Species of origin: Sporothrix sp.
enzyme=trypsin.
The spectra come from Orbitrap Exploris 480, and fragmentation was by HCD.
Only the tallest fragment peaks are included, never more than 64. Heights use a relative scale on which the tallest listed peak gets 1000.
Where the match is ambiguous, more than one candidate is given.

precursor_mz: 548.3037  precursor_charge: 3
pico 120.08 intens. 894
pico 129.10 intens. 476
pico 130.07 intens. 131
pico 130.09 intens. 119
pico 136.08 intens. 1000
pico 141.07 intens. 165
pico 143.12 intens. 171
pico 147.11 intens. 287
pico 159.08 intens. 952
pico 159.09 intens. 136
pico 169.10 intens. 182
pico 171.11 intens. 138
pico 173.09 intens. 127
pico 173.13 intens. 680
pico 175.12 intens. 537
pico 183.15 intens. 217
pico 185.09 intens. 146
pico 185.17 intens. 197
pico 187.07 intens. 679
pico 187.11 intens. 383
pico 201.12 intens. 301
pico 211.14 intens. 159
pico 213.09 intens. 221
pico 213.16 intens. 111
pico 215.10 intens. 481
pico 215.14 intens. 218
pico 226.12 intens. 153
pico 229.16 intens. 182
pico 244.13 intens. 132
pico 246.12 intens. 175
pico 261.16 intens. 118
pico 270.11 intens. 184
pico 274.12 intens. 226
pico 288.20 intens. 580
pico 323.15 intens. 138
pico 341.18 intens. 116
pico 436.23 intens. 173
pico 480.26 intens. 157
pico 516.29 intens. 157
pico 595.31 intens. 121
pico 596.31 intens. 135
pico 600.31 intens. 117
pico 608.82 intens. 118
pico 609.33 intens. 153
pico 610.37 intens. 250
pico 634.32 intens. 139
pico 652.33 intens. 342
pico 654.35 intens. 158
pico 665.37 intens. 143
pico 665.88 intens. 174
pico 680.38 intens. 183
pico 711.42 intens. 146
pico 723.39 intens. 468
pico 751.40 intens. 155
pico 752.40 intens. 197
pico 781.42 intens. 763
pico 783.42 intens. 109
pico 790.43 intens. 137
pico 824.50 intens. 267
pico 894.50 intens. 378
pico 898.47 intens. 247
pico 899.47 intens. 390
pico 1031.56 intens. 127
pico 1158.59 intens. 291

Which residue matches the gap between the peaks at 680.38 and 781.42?
The spacing of 101.04 matches threonine (T), whose residue mass is 101.05.

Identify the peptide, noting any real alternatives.
VDVIANHITSLYAAR
Match confidence: 99%
Other candidates: none

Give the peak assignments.
136.08 Imm-Y
175.12 y1
187.11 a2
215.10 b2
323.15 int ANH
436.23 int IANH
480.26 y4
516.29 y9++
595.31 b6-NH3
600.31 y11-NH3++
608.82 y11++
609.33 y11++ 13C
665.37 y12++
680.38 y6
781.42 y7
894.50 y8
1031.56 y9

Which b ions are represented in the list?
b2.